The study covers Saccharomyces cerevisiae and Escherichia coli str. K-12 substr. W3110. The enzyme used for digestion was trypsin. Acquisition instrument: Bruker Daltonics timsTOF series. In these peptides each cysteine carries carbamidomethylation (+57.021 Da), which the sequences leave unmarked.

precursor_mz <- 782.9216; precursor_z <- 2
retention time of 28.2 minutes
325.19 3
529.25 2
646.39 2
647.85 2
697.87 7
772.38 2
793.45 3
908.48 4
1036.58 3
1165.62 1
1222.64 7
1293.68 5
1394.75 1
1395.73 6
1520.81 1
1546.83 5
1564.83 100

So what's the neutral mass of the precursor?
1563.829 Da, i.e. (m/z − 1.00728) × 2.

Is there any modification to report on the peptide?
Modifications to report: none.

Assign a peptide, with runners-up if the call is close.
GITAGEKDFSTLVAR 99%

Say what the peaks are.
b4-H2O at 325.19, b6 at 529.25, y6 at 646.39, y13^2 at 697.87, b8 at 772.38, y7 at 793.45, y8 at 908.48, y9 at 1036.58, y10 at 1165.62, y11 at 1222.64, y12 at 1293.68, p at 1564.83

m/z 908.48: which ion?
Ion: y8. m/z: 908.48. Corresponds to the last 8 residues (DFSTLVAR), charge 1+.